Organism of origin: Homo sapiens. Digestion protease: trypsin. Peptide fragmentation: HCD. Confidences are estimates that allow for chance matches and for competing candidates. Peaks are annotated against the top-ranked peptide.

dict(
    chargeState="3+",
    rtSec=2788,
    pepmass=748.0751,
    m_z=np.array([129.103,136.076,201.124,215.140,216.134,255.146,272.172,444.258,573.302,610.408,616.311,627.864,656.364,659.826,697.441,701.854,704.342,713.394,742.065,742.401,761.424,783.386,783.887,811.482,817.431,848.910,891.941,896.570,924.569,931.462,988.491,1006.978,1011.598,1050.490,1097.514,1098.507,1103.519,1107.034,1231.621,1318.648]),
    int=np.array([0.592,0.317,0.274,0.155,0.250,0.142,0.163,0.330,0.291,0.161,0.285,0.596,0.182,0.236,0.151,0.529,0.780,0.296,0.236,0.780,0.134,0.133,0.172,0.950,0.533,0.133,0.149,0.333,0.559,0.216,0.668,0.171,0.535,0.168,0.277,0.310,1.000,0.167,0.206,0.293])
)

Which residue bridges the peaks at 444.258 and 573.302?
For a gap of 129.044, the match is glutamate (E), with residue mass 129.043.

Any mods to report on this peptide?
No, none to report.

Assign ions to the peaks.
[(1103.519, "y10"), (811.482, "b8"), (704.342, "y6"), (742.401, "prec-NH3^3+"), (988.491, "y9"), (627.864, "b12^2+"), (924.569, "b9"), (1011.598, "b10"), (817.431, "y7"), (896.570, "a9"), (444.258, "y4"), (713.394, "b14^2+"), (1318.648, "y12"), (573.302, "y5"), (616.311, "y11^2+"), (201.124, "int LS"), (216.134, "int SK"), (742.065, "prec-H2O^3+"), (659.826, "y12^2+"), (931.462, "y8"), (1231.621, "y11"), (272.172, "y2"), (610.408, "b6"), (697.441, "b7"), (255.146, "y2-NH3"), (761.424, "b15-NH3^2+")]

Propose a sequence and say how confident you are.
GIRVALSNISKDGNLMETAPR (99%)